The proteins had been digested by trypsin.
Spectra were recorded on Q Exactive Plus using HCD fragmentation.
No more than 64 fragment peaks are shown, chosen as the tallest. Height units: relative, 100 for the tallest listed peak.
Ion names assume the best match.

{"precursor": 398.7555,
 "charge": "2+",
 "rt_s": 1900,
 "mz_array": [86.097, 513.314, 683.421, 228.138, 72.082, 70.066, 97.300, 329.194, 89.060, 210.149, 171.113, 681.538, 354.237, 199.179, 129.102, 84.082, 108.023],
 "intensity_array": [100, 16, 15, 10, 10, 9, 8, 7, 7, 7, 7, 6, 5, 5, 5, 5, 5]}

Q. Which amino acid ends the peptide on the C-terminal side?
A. R = arginine.

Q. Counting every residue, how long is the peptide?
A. 8 amino acid residues.

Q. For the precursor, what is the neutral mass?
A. Using (m/z − 1.00728) × 2, the mass is 795.496 Da.

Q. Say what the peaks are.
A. Imm-P at 70.066 | Imm-L/I at 86.097 | b2 at 171.113 | y3 at 329.194 | y5 at 513.314 | y7 at 683.421

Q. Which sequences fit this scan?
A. IGLLAPGR
Confidence: 0.98

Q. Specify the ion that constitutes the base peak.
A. Ion: Imm-L/I. m/z: 86.097. Corresponds to the immonium ion of leucine or isoleucine.